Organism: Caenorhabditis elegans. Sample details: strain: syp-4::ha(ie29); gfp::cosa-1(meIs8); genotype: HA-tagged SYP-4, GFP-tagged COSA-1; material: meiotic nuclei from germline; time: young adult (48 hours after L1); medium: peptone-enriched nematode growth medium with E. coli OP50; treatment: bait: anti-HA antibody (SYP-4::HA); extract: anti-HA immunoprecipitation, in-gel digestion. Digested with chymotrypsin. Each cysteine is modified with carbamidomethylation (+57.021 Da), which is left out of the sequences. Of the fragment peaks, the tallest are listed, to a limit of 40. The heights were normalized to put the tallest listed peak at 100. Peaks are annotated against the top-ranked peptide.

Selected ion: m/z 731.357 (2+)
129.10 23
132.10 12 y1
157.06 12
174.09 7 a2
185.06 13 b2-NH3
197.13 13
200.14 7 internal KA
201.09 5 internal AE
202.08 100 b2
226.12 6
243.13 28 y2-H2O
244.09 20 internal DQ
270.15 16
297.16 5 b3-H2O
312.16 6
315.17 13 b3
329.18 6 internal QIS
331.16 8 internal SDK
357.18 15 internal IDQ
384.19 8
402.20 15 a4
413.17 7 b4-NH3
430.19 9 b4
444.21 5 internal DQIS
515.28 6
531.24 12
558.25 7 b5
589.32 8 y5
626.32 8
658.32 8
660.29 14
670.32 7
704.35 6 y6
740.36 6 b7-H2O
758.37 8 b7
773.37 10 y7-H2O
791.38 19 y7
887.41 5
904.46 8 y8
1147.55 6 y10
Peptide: SNIDQISDKAEEL [99%]
Formula: C60H100N16O26 | Calculated monoisotopic mass: 1460.6995 Da | Intensity explained: 71% | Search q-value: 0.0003 | Protein: DRBM domain-containing protein (rde-4, G5EBF5) | Location: 125-137 | Protein's organism: Caenorhabditis elegans | Observed mass: 1460.699 Da | Residues the ladder does not order: S1-N2, K9-E12